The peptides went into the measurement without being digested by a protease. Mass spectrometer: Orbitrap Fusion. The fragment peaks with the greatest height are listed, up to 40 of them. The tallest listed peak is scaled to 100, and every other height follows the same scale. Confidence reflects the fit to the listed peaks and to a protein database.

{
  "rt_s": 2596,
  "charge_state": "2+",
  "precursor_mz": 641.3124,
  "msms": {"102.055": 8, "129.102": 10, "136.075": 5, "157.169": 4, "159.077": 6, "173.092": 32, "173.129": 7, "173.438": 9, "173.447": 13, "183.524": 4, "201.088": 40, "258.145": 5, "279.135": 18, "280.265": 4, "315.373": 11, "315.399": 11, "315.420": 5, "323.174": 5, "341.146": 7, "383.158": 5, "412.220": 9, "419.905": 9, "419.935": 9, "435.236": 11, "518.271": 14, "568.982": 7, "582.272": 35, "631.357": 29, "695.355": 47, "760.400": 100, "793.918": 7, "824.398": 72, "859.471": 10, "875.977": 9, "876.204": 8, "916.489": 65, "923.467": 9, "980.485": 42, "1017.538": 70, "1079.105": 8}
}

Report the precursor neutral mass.
1280.610 Da, where the mass equals 2 times (m/z − 1.00728).

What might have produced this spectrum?
AETGVELM[Oxidation]RPY, probability 99%

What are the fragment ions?
102.055  imm E
136.075  imm Y
159.077  internal-TG
173.092  a_2
201.088  b_2
258.145  internal-TGV
279.135  y_2
341.146  b_4-H2O
435.236  y_3
518.271  y_4-CH4SO
582.272  y_4
631.357  y_5-CH4SO
695.355  y_5
760.400  y_6-CH4SO
824.398  y_6
859.471  y_7-CH4SO
916.489  y_8-CH4SO
923.467  y_7
980.485  y_8
1017.538  y_9-CH4SO